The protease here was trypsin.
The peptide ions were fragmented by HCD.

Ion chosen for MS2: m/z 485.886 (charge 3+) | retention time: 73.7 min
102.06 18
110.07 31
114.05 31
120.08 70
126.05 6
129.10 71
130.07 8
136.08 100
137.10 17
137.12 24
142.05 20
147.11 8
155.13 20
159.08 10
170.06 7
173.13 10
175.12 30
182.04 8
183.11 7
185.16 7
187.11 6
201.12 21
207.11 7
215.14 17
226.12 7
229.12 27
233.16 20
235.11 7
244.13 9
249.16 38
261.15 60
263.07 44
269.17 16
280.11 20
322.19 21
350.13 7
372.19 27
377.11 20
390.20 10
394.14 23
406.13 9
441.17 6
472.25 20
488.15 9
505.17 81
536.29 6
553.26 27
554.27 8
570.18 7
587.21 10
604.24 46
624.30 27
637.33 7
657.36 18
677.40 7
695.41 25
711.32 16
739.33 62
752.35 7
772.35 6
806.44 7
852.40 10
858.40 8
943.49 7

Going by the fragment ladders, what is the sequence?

Taking the precursor at m/z 485.886 with its charge of 3+, we get a neutral mass of 1454.636 Da.

Reading from the C-terminal end, the y series starts at water plus a proton (19.018):
y1 147.11: +128.09 = K
y2 261.15: +114.04 = N
y3 390.20: +129.05 = E
y4 553.26: +163.06 = Y
y5 624.30: +71.04 = A
y6 739.33: +115.03 = D
y7 852.40: +113.07 = L/I
Last y -> MH+ (whole peptide): 603.24 = a stretch that the mass alone does not identify

For the b series, read from the N-terminus and start from a proton (1.007):
b2 263.07: +262.06 = tentatively D + M(+15.99), or M + M, order unknown
b3 377.11: +114.04 = N
b4 505.17: +128.06 = Q
b5 604.24: +99.07 = V

Putting the steps together: (262.06 Da)NQVLDAYENK. This is not a full sequence. L is written for L/I.

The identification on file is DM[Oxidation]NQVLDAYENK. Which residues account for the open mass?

262.06 Da is DM[Oxidation], whose residues add up to 262.062.
Peptide mass: 1454.635 Da (calculated).

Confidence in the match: confident
Peak identities: {"102.06": "E immonium", "129.10": "y1-H2O", "136.08": "Y immonium", "147.11": "y1", "201.12": "internal LD-CO", "207.11": "internal AY-CO", "229.12": "internal LD", "235.11": "internal AY", "244.13": "y2-NH3", "261.15": "y2", "263.07": "b2", "350.13": "internal DAY", "372.19": "y3-H2O", "377.11": "b3", "390.20": "y3", "441.17": "b4-CH4SO", "488.15": "b4-NH3", "505.17": "b4", "553.26": "y4", "587.21": "b5-NH3", "604.24": "b5", "624.30": "y5", "739.33": "y6", "852.40": "y7"}